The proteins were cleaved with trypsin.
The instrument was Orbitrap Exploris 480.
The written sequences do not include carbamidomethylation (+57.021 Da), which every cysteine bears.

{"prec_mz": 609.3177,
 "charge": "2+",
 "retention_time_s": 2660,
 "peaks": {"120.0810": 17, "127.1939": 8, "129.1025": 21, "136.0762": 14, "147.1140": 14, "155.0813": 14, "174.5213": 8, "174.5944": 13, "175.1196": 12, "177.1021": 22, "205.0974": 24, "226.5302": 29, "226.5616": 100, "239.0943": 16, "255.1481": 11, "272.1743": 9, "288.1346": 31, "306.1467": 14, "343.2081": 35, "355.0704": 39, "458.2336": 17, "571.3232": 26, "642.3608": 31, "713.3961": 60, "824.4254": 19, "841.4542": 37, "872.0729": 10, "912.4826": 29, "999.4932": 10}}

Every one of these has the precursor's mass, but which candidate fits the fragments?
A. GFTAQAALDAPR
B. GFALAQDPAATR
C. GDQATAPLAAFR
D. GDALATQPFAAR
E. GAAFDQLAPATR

Answer: A, GFTAQAALDAPR. b and y ion matches: 11 for A, 2 for B, 1 for C, 1 for D and 1 for E.

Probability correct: 99%
Assigned peaks:
713.3961	y7
841.4542	y8
343.2081	y3
288.1346	b3-18
642.3608	y6
912.4826	y9
571.3232	y5
205.0974	b2
177.1021	a2
824.4254	y8-17
120.0810	immonium F
458.2336	y4
306.1467	b3
175.1196	y1
255.1481	y2-17
272.1743	y2